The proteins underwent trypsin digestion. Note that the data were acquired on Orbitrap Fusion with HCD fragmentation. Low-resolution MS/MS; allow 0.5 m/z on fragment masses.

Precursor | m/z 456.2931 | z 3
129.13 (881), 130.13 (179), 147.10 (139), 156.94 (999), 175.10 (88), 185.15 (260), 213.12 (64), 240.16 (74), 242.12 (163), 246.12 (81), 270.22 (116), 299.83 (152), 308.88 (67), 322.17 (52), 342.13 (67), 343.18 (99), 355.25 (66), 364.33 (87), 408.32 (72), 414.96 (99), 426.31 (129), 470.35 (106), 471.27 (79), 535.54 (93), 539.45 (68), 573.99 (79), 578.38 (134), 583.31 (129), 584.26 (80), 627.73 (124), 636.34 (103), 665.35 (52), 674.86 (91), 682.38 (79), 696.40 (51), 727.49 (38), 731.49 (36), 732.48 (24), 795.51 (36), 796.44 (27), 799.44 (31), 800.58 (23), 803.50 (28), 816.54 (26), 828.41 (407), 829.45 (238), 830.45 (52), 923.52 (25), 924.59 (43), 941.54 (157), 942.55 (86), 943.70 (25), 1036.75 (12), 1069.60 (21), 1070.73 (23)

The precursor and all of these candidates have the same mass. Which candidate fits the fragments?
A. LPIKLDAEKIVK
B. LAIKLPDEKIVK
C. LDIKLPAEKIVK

B, which is LAIKLPDEKIVK.

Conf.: 99%
Assignments: 129.13 (y1-H2O), 147.10 (y1), 156.94 (a2), 185.15 (b2), 246.12 (y2), 270.22 (a3 or b5^2), 342.13 (y3-NH3), 408.32 (b4-H2O), 414.96 (y7^2), 426.31 (b4), 470.35 (y4-NH3), 535.54 (y9^2), 539.45 (b5), 583.31 (y10-NH3^2 or y10-H2O^2), 627.73 (y11^2), 636.34 (b6), 731.49 (y6), 828.41 (y7), 829.45 (y7 isotope), 923.52 (y8-H2O), 941.54 (y8), 942.55 (y8 isotope), 1069.60 (y9)